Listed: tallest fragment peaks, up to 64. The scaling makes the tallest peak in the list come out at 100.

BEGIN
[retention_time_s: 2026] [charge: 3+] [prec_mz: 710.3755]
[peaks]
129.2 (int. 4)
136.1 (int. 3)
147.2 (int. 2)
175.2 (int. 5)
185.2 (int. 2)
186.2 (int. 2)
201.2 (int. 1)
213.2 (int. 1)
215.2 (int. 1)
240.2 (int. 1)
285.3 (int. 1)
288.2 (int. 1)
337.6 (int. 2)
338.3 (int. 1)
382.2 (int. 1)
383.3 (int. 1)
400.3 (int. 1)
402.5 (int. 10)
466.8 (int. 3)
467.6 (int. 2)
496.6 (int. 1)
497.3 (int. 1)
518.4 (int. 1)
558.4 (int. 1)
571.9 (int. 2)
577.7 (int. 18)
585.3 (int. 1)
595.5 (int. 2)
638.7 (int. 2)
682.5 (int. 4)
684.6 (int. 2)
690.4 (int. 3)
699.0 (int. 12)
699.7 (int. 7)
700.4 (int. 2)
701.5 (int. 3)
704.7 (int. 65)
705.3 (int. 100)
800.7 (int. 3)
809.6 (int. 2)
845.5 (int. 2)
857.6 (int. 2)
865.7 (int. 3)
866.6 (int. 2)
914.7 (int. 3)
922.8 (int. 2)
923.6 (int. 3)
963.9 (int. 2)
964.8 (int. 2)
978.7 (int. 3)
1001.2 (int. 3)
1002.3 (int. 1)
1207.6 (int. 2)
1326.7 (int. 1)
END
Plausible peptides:
1. QGVDIEAARKEEERVMLR (99%)
Modifications: none; Calculated monoisotopic mass: 2128.1059 Da; Precursor mass error: -0.6 ppm; Matched intensity: 36%; Source protein: Protein phosphatase 1 regulatory subunit 12A (Ppp1r12a, Q9DBR7); Neutral mass: 2128.105 Da
Ions assigned:
704.7  precursor-H2O+++
577.7  y14+++
402.5  y6++
175.2  y1
466.8  y7++
1001.2  y17++
865.7  y14++
595.5  y9++
337.6  y5++
1326.7  b12

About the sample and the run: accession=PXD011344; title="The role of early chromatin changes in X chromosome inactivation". Species sampled: Mus musculus. Recorded for this sample: strain: TX1072 female embryonic stem cell line or derived clone; material: embryonic stem cell nuclear extract; extract: anti-FLAG immunoprecipitation, on-bead digest. The digesting enzyme was trypsin. Instrument used: Orbitrap Fusion. Fragmentation used: HCD. The fragment scans are low resolution (about ±0.5 m/z).